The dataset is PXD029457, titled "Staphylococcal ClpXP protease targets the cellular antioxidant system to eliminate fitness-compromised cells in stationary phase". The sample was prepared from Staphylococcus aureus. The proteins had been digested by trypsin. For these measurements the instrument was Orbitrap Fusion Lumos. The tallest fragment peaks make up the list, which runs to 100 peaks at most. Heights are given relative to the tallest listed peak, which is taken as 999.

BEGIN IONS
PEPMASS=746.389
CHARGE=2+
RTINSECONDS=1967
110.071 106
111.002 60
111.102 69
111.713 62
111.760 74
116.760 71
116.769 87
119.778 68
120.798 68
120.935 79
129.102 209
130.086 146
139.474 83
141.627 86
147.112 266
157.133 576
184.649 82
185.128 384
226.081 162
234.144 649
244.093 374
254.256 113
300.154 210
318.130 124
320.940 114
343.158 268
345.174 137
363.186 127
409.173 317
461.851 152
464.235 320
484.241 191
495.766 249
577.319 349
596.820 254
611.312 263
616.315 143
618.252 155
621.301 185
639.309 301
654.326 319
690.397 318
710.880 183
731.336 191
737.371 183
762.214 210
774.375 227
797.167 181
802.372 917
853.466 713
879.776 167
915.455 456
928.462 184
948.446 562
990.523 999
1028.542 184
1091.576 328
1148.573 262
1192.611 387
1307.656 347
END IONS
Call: ALDTTHYILTESK (99%)
Modified residues: none | Theoretical neutral mass: 1490.7617 Da | Explained intensity: 69% | Bond coverage: 11 of 12 | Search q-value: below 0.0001 | Protein match: 2,3-bisphosphoglycerate-dependent phosphoglycerate mutase (gpmA, P65708) | Protein's organism: Staphylococcus aureus
Peaks accounted for:
ion	m/z
y1	147.112
y2	234.144
y3	363.186
y4	464.235
y5	577.319
y6	690.397
y7	853.466
y8	990.523
y8^2	495.766
y9	1091.576
y10	1192.611
y10^2	596.820
y11	1307.656
y11^2	654.326
b2	185.128
b3	300.154
b6	639.309
b7	802.372
b8	915.455
b9	1028.542
y1-18	129.102
y1-17	130.086
y3-18	345.174
b5-18	484.241
b6-18	621.301
a2	157.133
a6	611.312
a7	774.375
prec-18^2	737.371
int DTT	318.130
immonium H	110.071